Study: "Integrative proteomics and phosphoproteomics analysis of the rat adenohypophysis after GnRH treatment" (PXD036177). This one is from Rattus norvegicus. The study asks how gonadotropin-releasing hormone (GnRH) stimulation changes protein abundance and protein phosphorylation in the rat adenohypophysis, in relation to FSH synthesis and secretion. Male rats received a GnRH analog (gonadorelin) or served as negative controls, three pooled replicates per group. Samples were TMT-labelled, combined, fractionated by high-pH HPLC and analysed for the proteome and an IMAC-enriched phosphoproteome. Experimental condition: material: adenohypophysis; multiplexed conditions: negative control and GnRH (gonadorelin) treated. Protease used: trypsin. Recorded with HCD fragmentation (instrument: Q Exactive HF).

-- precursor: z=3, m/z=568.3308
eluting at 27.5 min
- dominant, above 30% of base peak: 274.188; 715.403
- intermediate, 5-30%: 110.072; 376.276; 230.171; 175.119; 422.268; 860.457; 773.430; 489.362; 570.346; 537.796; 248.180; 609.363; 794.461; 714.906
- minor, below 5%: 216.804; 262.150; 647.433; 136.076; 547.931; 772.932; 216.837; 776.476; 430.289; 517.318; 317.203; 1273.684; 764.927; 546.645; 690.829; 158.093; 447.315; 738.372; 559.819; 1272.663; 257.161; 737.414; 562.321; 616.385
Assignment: [+229.1629]-SISVEDK[+229.1629]PDVR [very high, 99%]
Mods: a TMT 6/10/11-plex tag on the N-terminus and a TMT 6/10/11-plex tag on K7 | Elemental formula: C68[13C]8H129N17[15N]2O24 | Matched intensity: 65% | Bonds covered: 8 of 10 | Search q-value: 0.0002 | From protein: Stonin-2 (Ston2, D4AB66) | Precursor neutral mass: 1701.971 Da | Residues the ladder does not order: E5-D6, P8-D9
Peak annotations: 158.093 [y1-NH3], 175.119 [y1], 230.171 [intact tag], 257.161 [y2-NH3], 274.188 [y2], 317.203 [b1], 422.268 [y5 2+], 430.289 [b2], 517.318 [b3], 562.321 [parent-H2O 3+], 570.346 [internal DK[+229.1629]P], 609.363 [b7 2+], 616.385 [b4], 715.403 [b9 2+], 764.927 [b10 2+], 860.457 [b6], 1273.684 [y9]